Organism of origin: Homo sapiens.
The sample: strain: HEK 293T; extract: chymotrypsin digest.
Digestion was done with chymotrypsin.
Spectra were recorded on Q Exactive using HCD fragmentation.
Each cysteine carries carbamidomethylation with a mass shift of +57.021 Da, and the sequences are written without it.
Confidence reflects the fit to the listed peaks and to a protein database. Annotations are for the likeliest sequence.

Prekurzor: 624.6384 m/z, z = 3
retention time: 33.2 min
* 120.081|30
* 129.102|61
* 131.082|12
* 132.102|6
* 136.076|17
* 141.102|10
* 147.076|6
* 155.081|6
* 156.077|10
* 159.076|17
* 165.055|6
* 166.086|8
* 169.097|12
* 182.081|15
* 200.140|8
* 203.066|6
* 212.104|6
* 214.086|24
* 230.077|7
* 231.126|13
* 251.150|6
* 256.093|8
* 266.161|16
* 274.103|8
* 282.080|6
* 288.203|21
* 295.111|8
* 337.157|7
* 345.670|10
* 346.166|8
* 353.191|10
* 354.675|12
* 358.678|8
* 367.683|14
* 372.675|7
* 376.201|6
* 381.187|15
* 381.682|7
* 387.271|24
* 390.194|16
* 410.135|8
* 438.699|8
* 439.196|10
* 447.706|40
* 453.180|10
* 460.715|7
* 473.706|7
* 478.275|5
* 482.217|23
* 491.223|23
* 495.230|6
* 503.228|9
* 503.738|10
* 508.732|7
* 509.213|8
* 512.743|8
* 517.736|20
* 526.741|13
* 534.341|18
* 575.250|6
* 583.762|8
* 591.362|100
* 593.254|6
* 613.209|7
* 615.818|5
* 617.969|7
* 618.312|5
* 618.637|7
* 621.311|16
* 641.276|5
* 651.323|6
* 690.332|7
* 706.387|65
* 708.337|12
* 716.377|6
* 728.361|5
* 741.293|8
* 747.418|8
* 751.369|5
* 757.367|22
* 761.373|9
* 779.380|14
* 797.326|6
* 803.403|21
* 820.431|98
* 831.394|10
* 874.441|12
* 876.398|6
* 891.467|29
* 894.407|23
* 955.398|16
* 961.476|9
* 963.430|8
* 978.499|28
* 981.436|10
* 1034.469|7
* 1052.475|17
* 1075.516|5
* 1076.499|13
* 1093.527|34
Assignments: 591.362 [y5] | 820.431 [y7] | 706.387 [y6] | 447.706 [b9++] | 1093.527 [y10] | 120.081 [imm F] | 891.467 [y8] | 978.499 [y9] | 387.271 [y3] | 491.223 [b10++] | 894.407 [b9] | 482.217 [b10-H2O++] | 803.403 [y7-NH3] | 288.203 [y2] | 517.736 [b11-H2O++] | 534.341 [y4] | 1052.475 [b11] | 159.076 [int. SA] | 266.161 [b2] | 390.194 [b8++] | 621.311 [b6] | 381.187 [b8-H2O++] | 779.380 [b8] | 526.741 [b11++] | 1076.499 [y10-NH3] | 354.675 [b7++] | 131.082 [int. SA-CO] | 874.441 [y8-NH3] | 708.337 [b7] | 981.436 [b10] | 345.670 [b7-H2O++] | 439.196 [b9-NH3++] | 353.191 [b3] | 961.476 [y9-NH3] | 761.373 [b8-H2O] | 583.762 [b12++] | 256.093 [int. SAD-H2O] | 438.699 [b9-H2O++] | 963.430 [b10-H2O] | 274.103 [int. SAD] | 690.332 [b7-H2O] | 230.077 [int. ND] | 381.682 [b8-NH3++] | 1034.469 [b11-H2O] | 618.637 [p-H2O+++] | 132.102 [y1] | 203.066 [int. DS] | 575.250 [b12-NH3++] | 212.104 [int. PN] | 876.398 [b9-H2O] | 155.081 [int. GP] | 641.276 [b13++] | 1075.516 [y10-H2O]
Possible sequences:
#1 KHSGPNSADSANDGFVRL (prob. 99%)
Formula: C78H122N26O28
Monoisotopic mass: 1870.8922 Da
Mass error: +0.6 ppm
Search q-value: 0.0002
Source protein: Heterogeneous nuclear ribonucleoprotein F (HNRNPF, P52597)
Location: 98-115
Species: Homo sapiens
Neutral mass: 1870.893 Da